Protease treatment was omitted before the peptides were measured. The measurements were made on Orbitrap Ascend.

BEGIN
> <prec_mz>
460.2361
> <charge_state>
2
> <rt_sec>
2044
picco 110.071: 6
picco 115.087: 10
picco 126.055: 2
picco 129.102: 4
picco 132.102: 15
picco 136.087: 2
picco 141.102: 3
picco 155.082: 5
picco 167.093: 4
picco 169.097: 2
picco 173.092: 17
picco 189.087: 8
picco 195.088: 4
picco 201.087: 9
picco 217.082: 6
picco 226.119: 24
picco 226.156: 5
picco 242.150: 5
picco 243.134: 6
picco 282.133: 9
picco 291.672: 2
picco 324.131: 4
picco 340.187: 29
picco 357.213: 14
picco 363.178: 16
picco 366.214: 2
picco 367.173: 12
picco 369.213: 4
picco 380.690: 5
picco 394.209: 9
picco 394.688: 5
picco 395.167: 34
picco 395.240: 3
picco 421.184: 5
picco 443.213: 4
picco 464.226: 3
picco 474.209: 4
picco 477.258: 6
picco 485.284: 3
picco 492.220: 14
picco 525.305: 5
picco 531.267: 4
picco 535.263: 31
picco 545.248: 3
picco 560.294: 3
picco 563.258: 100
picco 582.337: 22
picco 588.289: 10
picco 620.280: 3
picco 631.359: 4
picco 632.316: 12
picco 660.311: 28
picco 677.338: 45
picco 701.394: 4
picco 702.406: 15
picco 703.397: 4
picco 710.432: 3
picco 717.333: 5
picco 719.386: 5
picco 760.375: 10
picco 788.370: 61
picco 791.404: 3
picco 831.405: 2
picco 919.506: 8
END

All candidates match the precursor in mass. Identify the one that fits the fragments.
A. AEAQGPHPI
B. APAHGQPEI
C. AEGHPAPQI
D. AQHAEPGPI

C

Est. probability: 0.99
Matched peaks: Imm-H 110.071, y_1 132.102, internal PA-CO 141.102, internal GH-CO 167.093, internal PA 169.097, a_2 173.092, internal GH 195.088, b_2 201.087, internal PQ 226.119, y_2-H2O 242.150, y_2-NH3 243.134, b_6^2 282.133, internal EGH 324.131, y_3-NH3 340.187, y_3 357.213, internal GHPA 363.178, a_4 367.173, internal PAPQ 394.209, b_8^2 394.688, b_4 395.167, internal EGHP 421.184, a_5 464.226, b_5-H2O 474.209, b_5 492.220, y_5 525.305, a_6 535.263, b_6-H2O 545.248, b_6 563.258, a_7 632.316, b_7 660.311, y_7 719.386, a_8 760.375, b_8 788.370, y_8-NH3 831.405